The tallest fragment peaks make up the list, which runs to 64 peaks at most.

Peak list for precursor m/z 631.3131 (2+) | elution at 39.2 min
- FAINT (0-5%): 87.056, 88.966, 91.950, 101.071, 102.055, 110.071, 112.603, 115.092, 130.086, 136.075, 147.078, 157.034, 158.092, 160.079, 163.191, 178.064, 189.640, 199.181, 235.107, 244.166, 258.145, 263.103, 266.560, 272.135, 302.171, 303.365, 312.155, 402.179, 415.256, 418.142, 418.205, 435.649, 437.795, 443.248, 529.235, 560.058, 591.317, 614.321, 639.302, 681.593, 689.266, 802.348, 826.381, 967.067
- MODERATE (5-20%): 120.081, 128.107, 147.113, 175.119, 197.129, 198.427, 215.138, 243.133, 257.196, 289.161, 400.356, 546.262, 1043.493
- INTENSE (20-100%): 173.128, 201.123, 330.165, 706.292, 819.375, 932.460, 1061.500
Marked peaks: {"y1 +R": 175.119, "y2 +N": 289.161, "y3 +E": 418.205, "y4 +Q": 546.262, "y5 +C(cam)": 706.292, "y6 +I": 819.375, "y7 +I": 932.460, "y8 +E": 1061.500, "b2 +SI": 201.123, "b3 +E": 330.165, "b4 +I": 443.248, "y1-NH3": 158.092, "y2-NH3": 272.135, "y4-NH3": 529.235, "y5-NH3": 689.266, "y6-NH3": 802.348, "y8-H2O": 1043.493, "b3-H2O": 312.155, "a2": 173.128, "a3": 302.171, "a4": 415.256, "internal IE-CO": 215.138, "internal IE": 243.133, "internal IC(cam)Q": 402.179, "imm. N": 87.056, "imm. Q": 101.071, "imm. E": 102.055}
Assignment: SIEIIC(cam)QENR 0.99
Modifications: carbamidomethylation on C6; Theoretical neutral mass: 1260.6132 Da; Matched intensity: 85%; Residues whose order the peaks leave open: S1-I2

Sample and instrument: Sampled organism(s): Schistosoma mansoni. Sample details: material: esophageal fragment of adult worm; time: adult, 45 days after mouse infection. Protein cleavage by trypsin. Spectrometer: Q Exactive HF.